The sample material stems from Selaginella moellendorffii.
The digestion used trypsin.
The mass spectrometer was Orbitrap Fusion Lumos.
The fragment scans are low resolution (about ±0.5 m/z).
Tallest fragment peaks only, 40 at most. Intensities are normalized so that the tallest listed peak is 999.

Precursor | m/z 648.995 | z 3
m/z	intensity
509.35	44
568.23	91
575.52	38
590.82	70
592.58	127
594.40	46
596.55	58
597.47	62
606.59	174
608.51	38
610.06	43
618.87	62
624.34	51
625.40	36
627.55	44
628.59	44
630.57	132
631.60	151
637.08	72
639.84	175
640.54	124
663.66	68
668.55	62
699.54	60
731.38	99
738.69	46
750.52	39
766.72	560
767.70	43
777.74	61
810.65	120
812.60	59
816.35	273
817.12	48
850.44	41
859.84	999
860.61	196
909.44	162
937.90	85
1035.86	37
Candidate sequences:
  AGVSVAEVEHDLYEWLK 99%
Mods: none
Monoisotopic mass: 1943.9629 Da
Matched intensity: 49%
Backbone bonds with an ion: 7 of 16
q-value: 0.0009
Measured neutral mass: 1943.963 Da
Residues whose order the peaks leave open: A6-Y13, W15-K17
Ion assignments:
509.35	44	none
568.23	91	none
575.52	38	y4
590.82	70	none
592.58	127	none
594.40	46	none
596.55	58	none
597.47	62	none
606.59	174	y15 3+
608.51	38	none
610.06	43	none
618.87	62	none
624.34	51	none
625.40	36	none
627.55	44	none
628.59	44	none
630.57	132	none
631.60	151	none
637.08	72	none
639.84	175	none
640.54	124	none
663.66	68	none
668.55	62	none
699.54	60	none
731.38	99	none
738.69	46	none
750.52	39	b14 2+
766.72	560	y12 2+
767.70	43	none
777.74	61	none
810.65	120	none
812.60	59	none
816.35	273	y13 2+
817.12	48	none
850.44	41	none
859.84	999	y14 2+
860.61	196	none
909.44	162	y15 2+
937.90	85	y16 2+
1035.86	37	none